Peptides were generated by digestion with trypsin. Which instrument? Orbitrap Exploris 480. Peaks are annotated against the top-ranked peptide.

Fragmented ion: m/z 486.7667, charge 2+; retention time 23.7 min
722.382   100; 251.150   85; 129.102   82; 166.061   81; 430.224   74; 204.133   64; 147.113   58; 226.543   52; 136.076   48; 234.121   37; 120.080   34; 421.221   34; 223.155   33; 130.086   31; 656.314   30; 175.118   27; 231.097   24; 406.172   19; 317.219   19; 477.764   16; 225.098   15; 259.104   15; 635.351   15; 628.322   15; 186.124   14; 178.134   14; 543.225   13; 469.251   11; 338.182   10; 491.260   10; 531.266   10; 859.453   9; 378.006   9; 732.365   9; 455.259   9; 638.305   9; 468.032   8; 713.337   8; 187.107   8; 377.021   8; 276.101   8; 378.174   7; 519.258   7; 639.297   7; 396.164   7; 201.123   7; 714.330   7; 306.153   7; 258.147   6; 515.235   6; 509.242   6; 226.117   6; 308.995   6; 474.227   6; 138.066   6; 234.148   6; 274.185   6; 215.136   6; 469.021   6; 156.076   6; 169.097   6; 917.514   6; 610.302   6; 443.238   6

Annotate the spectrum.
722.382 (y7), 251.150 (b2), 129.102 (y1-H2O), 430.224 (y8++), 204.133 (y2), 147.113 (y1), 120.080 (Imm-F), 421.221 (y8-H2O++), 223.155 (a2), 130.086 (y1-NH3), 656.314 (b6), 406.172 (internal-SGNF), 317.219 (y3), 477.764 (p-H2O++), 225.098 (internal-HS), 259.104 (internal-SGN), 635.351 (y6), 628.322 (a6), 186.124 (y2-H2O), 338.182 (b3), 638.305 (b6-H2O), 187.107 (y2-NH3), 396.164 (internal-HSGN), 509.242 (b5)

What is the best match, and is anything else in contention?
* IHSGNFLGK	99%